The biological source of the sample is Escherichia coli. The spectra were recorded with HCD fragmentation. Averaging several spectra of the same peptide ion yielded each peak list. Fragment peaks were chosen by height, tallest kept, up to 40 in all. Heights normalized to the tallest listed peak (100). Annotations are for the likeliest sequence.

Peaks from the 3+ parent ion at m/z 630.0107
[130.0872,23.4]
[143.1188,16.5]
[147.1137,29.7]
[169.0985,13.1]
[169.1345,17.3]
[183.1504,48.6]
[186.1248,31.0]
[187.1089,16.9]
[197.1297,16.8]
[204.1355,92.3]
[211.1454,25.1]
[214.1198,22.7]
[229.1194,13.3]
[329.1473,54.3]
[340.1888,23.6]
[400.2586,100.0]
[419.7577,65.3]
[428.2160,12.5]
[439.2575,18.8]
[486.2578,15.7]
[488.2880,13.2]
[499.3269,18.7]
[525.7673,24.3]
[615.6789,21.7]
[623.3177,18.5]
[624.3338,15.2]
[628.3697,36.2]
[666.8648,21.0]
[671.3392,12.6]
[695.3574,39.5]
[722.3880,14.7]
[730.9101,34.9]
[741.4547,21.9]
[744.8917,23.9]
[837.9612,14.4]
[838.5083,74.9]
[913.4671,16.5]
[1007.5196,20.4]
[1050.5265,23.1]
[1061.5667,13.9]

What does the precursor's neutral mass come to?
A neutral mass of 1887.010 Da follows from (m/z − 1.00728) × 3.

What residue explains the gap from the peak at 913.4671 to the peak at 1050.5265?
Between the peaks lies a gap of 137.0594, matching histidine (H), for which the residue mass is 137.0589.

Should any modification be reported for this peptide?
Yes, the peptide has carbamylation on the N-terminus.

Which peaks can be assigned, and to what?
130.09: y1-NH3
147.11: y1
169.13: internal-VP-CO
183.15: internal-PI-CO
186.12: a2
187.11: y2-NH3
197.13: internal-VP
204.14: y2
211.15: internal-PI
214.12: b2
229.12: internal-LD
329.15: b3
340.19: internal-PIE
400.26: y4
419.76: y8++
428.22: b4
439.26: internal-PIEV
486.26: internal-KDLE
488.29: y9++
499.33: y5
525.77: b9++
624.33: p-NH3+++
628.37: y6
666.86: y12++
671.34: b6
695.36: b12++
730.91: y13++
741.45: y7
744.89: b13++
837.96: y15++
838.51: y8
913.47: b8
1050.53: b9

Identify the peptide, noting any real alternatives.
[Carbamyl]-GLDVKDLEHPIEVPVGK
Conf.: 0.99
Lower-ranked matches: none found

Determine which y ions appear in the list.
y1, y2, y4, y5, y6, y7, y8, y9, y12, y13 and y15.